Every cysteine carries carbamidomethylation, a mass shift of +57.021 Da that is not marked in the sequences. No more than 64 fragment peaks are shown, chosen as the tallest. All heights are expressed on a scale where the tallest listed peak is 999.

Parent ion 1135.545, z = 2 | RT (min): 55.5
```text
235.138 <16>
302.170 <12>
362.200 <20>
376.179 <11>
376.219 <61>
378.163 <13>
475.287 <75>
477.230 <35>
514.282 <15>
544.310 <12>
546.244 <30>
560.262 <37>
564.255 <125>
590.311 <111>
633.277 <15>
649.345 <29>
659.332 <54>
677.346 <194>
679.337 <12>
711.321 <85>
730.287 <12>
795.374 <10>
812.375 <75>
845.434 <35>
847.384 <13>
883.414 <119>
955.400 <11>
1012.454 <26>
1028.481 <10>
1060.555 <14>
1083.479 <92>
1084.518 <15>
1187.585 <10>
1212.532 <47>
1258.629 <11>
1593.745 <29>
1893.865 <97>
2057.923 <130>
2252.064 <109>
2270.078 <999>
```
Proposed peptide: IVYVDSPANVEAEATFSTDNK
Confidence: moderate
Could also be: LVYVDSPANVEAEATFSTDNK (very weak)
I/L variants: identical fragment masses.
Marked peaks for the first candidate:
```text
235.138 <16> = unassigned
302.170 <12> = unassigned
362.200 <20> = unassigned
376.179 <11> = y3
376.219 <61> = b3
378.163 <13> = internal YVD
475.287 <75> = b4
477.230 <35> = y4
514.282 <15> = unassigned
544.310 <12> = unassigned
546.244 <30> = y5-H2O
560.262 <37> = unassigned
564.255 <125> = y5
590.311 <111> = b5
633.277 <15> = unassigned
649.345 <29> = unassigned
659.332 <54> = b6-H2O
677.346 <194> = b6
679.337 <12> = unassigned
711.321 <85> = y6
730.287 <12> = unassigned
795.374 <10> = unassigned
812.375 <75> = y7
845.434 <35> = b8
847.384 <13> = unassigned
883.414 <119> = y8
955.400 <11> = unassigned
1012.454 <26> = y9
1028.481 <10> = unassigned
1060.555 <14> = unassigned
1083.479 <92> = y10
1084.518 <15> = unassigned
1187.585 <10> = b11
1212.532 <47> = y11
1258.629 <11> = b12
1593.745 <29> = y15
1893.865 <97> = unassigned
2057.923 <130> = y19
2252.064 <109> = unassigned
2270.078 <999> = precursor
```

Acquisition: Digestion: trypsin.